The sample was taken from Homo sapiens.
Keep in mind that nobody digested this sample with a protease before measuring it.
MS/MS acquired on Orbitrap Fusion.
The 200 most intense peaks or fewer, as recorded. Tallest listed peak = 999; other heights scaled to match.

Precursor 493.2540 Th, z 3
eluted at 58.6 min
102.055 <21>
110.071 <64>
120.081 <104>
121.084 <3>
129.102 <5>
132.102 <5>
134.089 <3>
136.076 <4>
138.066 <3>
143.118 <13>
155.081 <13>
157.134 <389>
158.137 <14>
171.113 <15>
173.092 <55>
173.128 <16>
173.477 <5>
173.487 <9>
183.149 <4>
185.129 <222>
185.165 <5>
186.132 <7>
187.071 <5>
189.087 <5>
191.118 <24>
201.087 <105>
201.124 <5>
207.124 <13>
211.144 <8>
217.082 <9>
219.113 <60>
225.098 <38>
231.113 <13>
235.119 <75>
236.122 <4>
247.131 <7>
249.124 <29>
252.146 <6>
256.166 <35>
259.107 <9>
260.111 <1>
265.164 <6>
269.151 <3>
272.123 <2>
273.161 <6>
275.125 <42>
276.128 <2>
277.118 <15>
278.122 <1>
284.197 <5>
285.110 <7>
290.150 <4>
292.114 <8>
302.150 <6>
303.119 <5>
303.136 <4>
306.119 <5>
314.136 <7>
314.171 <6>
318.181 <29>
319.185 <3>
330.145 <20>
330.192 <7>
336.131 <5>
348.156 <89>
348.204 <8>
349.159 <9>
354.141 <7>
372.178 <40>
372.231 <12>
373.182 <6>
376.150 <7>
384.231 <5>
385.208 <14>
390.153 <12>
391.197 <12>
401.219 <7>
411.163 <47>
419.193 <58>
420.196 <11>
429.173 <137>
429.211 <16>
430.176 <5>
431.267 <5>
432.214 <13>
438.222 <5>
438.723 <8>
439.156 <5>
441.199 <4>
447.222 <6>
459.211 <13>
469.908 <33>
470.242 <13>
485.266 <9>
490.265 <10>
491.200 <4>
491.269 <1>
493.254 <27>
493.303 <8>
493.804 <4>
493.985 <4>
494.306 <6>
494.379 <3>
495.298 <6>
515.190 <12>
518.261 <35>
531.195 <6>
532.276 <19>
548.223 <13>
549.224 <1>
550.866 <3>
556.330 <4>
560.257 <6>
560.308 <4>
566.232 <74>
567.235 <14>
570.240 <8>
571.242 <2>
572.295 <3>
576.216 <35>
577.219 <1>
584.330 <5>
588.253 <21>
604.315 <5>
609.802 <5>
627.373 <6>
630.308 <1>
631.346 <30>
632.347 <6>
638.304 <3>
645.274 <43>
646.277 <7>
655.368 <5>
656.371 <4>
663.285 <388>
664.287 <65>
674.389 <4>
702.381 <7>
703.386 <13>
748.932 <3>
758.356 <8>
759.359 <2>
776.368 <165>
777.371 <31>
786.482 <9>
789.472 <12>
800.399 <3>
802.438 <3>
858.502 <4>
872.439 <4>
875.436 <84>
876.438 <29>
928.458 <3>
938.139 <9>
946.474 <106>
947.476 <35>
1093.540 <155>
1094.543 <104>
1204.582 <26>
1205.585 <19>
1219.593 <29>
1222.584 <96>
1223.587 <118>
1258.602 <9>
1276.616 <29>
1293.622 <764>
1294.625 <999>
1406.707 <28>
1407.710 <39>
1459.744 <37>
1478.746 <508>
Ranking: {"ALAEFAVLPHHSEG": "confident, 99%"}
Precursor error: +2.7 ppm
Share of listed intensity explained: 82%
Cleavages seen: 11 of 13
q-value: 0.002
Taxon: Homo sapiens
Observed mass: 1476.740 Da
Fragment matches: immonium E at 102.055, immonium H at 110.071, immonium F at 120.081, immonium F M+1 at 121.084, int AV-CO at 143.118, a2 at 157.134, a2 M+1 at 158.137, int AV at 171.113, int AE-CO at 173.092, int LP-CO at 183.149, b2 at 185.129, b2 M+1 at 186.132, y2-H2O at 187.071, int SE-CO at 189.087, int FA-CO at 191.118, int AE at 201.087, int PH-CO at 207.124, int LP at 211.144, int SE at 217.082, int FA at 219.113, int HS at 225.098, int PH at 235.119, int PH M+1 at 236.122, int HH-CO at 247.131, int EF-CO at 249.124, b3 at 256.166, int EF-H2O at 259.107, int EF-H2O M+1 at 260.111, int HH at 275.125, int HH M+1 at 276.128, int EF at 277.118, int EF M+1 at 278.122, int AVL at 284.197, y3 at 292.114, int LAE at 314.171, int FAV at 318.181, int FAV M+1 at 319.185, int AEF-H2O at 330.145, int HSE-H2O at 336.131, int AEF at 348.156, int LPH at 348.204, int AEF M+1 at 349.159, int HSE at 354.141, int PHH at 372.178, int PHH M+1 at 373.182, b4 at 385.208, y4-H2O at 411.163, int AEFA at 419.193, int AEFA M+1 at 420.196, y4 at 429.173, y4 M+1 at 430.176, int FAVL at 431.267, y8^2 at 438.222, int EFAV at 447.222, int PHHS at 459.211, int HHSE at 491.200, prec^3 at 493.254, b5 at 532.276, y5-H2O at 548.223, y5-H2O M+1 at 549.224, y5 at 566.232, y5 M+1 at 567.235, int PHHSE at 588.253, y12-H2O^2 at 638.304, y6-H2O at 645.274, y6-H2O M+1 at 646.277, y6 at 663.285, y6 M+1 at 664.287, a7 at 674.389, b7 at 702.381, y7-H2O at 758.356, y7-H2O M+1 at 759.359, y7 at 776.368, y7 M+1 at 777.371, y8 at 875.436, y8 M+1 at 876.438, y9-H2O at 928.458, y9 at 946.474, y9 M+1 at 947.476, y10 at 1093.540, y10 M+1 at 1094.543, y11-H2O at 1204.582, y11-H2O M+1 at 1205.585, y11 at 1222.584, y11 M+1 at 1223.587, y12 at 1293.622, y12 M+1 at 1294.625, y13 at 1406.707, y13 M+1 at 1407.710